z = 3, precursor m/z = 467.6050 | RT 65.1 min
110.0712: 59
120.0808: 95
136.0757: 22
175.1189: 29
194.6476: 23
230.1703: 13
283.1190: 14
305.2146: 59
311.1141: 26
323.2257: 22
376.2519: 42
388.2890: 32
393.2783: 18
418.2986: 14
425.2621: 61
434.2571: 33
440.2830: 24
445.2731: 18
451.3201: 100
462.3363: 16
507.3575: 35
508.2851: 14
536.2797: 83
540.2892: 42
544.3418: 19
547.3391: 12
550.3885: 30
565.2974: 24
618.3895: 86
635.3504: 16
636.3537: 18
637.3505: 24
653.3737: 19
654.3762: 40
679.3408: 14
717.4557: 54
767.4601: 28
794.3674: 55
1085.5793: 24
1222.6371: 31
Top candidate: (tmtpro)-AC(cam)VLIDHLR (prob. 0.99)
Modified residues: a TMTpro tag on the N-terminus and carbamidomethylation on C2; Monoisotopic mass: 1399.7930 Da; Taxon: Rattus norvegicus
Peak labels: 110.0712 = Imm-H | 175.1189 = y1 | 305.2146 = intact tag | 376.2519 = b1 | 425.2621 = y3 | 508.2851 = a2 | 536.2797 = b2 | 540.2892 = y4 | 635.3504 = b3 | 653.3737 = y5

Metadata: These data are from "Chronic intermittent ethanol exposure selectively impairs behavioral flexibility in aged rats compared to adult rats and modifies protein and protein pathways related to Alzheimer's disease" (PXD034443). The biological source of the sample is Rattus norvegicus. The proteins underwent trypsin digestion. Instrument used: Q Exactive HF.